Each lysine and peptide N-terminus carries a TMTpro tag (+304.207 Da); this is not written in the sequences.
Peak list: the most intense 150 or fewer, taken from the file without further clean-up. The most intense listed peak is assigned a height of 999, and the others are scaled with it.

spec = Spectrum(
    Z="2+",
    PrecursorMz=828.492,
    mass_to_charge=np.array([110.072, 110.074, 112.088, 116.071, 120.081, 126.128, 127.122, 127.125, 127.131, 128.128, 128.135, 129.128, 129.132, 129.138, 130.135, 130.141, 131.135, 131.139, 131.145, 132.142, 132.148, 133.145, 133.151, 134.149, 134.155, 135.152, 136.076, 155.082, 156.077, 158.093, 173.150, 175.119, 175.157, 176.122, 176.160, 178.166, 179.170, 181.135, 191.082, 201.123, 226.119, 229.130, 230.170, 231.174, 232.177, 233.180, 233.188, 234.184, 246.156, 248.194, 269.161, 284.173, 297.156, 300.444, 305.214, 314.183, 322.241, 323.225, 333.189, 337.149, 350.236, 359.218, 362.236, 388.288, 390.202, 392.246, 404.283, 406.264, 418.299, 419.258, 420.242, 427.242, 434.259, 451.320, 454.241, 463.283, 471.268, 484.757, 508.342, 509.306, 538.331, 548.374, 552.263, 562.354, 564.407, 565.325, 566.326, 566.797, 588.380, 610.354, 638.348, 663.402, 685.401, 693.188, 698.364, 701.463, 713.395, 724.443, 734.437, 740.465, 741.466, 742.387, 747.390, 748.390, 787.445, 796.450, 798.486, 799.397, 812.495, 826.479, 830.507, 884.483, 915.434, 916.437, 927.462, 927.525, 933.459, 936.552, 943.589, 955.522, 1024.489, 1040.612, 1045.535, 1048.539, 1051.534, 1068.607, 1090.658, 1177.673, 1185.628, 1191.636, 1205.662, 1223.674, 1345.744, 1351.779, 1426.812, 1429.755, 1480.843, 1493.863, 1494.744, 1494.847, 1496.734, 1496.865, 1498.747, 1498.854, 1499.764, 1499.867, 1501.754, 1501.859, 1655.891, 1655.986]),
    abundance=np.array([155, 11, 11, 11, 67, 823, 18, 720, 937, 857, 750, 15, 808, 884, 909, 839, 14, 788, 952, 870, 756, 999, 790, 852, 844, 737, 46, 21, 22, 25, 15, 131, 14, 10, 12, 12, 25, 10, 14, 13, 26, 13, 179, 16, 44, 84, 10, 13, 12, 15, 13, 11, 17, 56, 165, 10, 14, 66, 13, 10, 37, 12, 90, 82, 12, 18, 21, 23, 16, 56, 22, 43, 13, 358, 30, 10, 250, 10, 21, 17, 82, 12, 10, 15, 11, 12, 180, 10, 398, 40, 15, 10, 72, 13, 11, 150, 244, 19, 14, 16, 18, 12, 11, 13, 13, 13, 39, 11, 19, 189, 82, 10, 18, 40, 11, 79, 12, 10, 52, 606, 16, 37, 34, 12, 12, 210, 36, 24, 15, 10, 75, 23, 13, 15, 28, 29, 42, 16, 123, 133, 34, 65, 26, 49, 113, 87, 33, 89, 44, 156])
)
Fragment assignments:
- 451.320: y1
- 588.380: y2
- 701.463: y3
- 830.507: y4
- 943.589: y5
- 1090.658: y6
- 362.236: b1
- 419.258: b2
- 566.326: b3
- 713.395: b4
- 826.479: b5
- 955.522: b6
- 1068.607: b7
- 1205.662: b8
- 812.495: y4-18
- 538.331: a3
- 685.401: a4
- 798.486: a5
- 927.525: a6
- 1040.612: a7
- 1177.673: a8
- 1655.986: prec
- 390.202: int. FLE
- 110.072: Imm-H
- 120.081: Imm-F
- 305.214: cleaved tag
- 126.128: reporter
- 127.122: reporter
- 127.125: reporter
- 127.131: reporter
- 128.128: reporter
- 128.135: reporter
- 129.128: reporter
- 129.132: reporter
- 129.138: reporter
- 130.135: reporter
- 130.141: reporter
- 131.135: reporter
- 131.139: reporter
- 131.145: reporter
- 132.142: reporter
- 132.148: reporter
- 133.145: reporter
- 133.151: reporter
- 134.149: reporter
- 134.155: reporter
- 135.152: reporter
Ranking:
1. GGFFLEIHK - very high, 99%
Modified residues: only the fixed ones; Formula: C67[13C]14H124N14[15N]4O18; Monoisotopic mass: 1654.9692 Da; Share of listed intensity explained: 86%; Backbone bonds with an ion: 8 of 8; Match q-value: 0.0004; Protein match: Titin (TTN, Q8WZ42); Location: 33832-33840; Species: Homo sapiens; Precursor neutral mass: 1654.969 Da; Residues the ladder does not order: none

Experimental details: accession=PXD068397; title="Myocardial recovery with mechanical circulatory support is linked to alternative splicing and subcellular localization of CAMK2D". The sample analysed here came from Homo sapiens. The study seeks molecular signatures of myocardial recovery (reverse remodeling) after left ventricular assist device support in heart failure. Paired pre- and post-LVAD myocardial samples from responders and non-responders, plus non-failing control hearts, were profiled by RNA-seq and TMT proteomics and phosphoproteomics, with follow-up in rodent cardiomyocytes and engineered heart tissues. Peptides were generated by digestion with trypsin. These spectra were measured on Q Exactive HF-X. Fragment m/z values are singly charged equivalents where a charge could be assigned, and as recorded otherwise.